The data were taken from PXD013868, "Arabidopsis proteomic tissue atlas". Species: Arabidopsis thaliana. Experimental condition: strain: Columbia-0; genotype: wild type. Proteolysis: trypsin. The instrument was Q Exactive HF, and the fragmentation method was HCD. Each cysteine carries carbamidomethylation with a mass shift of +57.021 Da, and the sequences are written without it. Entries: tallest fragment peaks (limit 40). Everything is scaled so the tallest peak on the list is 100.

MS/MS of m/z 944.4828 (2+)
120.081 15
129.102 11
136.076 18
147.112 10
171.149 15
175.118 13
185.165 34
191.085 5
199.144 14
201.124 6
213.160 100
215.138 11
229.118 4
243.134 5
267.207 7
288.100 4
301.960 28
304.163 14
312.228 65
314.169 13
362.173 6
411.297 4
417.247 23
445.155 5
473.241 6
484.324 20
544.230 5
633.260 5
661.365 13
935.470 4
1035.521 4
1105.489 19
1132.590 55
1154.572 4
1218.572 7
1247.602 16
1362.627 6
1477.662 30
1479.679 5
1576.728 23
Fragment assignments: y1 = 175.118; y2 = 304.163; y3 = 417.247; y5 = 661.365; y8 = 1035.521; y9 = 1132.590; y10 = 1247.602; y11 = 1362.627; y12 = 1477.662; y13 = 1576.728; b2 = 213.160; b3 = 312.228; b4 = 411.297; a2 = 185.165; p-18^2 = 935.470; internal-VV-28 = 171.149; internal-VV = 199.144; internal-LE-28 = 215.138; internal-LE = 243.134; internal-VVD = 314.169; internal-VDDD = 445.155
Possible sequences:
1. VLVVDDDPTCLMILER | confident, 99%
Mods: only the fixed ones; Chemical formula: C81H138N20O27S2; Precursor error: +1.5 ppm; Bond coverage: 11 of 15; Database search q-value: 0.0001; Observed mass: 1886.951 Da; Order not fixed by the main ion series: V1-L2, T9-L11, M12-I13